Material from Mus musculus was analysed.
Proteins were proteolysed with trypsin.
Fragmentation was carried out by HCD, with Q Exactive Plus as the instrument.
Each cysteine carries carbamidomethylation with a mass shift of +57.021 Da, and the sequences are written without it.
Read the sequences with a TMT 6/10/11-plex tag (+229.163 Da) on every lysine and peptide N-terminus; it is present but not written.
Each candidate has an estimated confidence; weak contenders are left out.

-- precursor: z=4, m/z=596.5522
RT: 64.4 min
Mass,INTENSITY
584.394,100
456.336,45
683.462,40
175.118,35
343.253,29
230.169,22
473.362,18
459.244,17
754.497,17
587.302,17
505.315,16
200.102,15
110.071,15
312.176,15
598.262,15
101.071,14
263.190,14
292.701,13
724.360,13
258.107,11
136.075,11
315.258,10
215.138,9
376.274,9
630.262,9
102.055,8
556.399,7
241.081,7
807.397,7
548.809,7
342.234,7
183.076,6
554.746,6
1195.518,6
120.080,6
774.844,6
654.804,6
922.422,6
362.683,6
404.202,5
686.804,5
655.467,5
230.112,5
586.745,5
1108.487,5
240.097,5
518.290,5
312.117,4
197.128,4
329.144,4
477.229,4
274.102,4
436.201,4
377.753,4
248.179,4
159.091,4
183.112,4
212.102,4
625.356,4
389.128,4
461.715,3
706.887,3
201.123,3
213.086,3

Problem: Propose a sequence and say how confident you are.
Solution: ILQVAQELSGEDM[+15.9949]HQFHR
Reliability: almost certain, 99%
Next best: none close

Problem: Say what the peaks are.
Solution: b3 = 584.394, b2 = 456.336, b4 = 683.462, y1 = 175.118, b1 = 343.253, cleaved tag = 230.169, y3 = 459.244, b5 = 754.497, y4 = 587.302, internal-AQ = 200.102, imm(H) = 110.071, y2 = 312.176, y10-CH4SO 2+ = 598.262, imm(Q) = 101.071, y5 = 724.360, internal-QE = 258.107, a1 = 315.258, y10 2+ = 630.262, imm(E) = 102.055, a3 = 556.399, y6-CH4SO = 807.397, y9-CH4SO 2+ = 554.746, y10-CH4SO = 1195.518, imm(F) = 120.080, y11-CH4SO 2+ = 654.804, y7-CH4SO = 922.422, y5 2+ = 362.683, y6-CH4SO 2+ = 404.202, y11 2+ = 686.804, a4 = 655.467, internal-QE-CO = 230.112, y9 2+ = 586.745, y9-CH4SO = 1108.487, internal-QE-H2O = 240.097, internal-AQE = 329.144, internal-SGE = 274.102, y6 2+ = 436.201, internal-LS-H2O = 183.112, internal-SGED = 389.128, internal-LS = 201.123

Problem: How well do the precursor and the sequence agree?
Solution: Error -6.5 ppm vs. calculated m/z 596.5561.

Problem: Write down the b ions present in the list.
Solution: b1, b2, b3, b4 and b5.

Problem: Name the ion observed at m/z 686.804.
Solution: Assignment for m/z 686.804: y11 2+, i.e. the last 11 residues (LSGEDMHQFHR), charge 2+.

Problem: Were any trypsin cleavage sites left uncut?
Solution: No site was missed.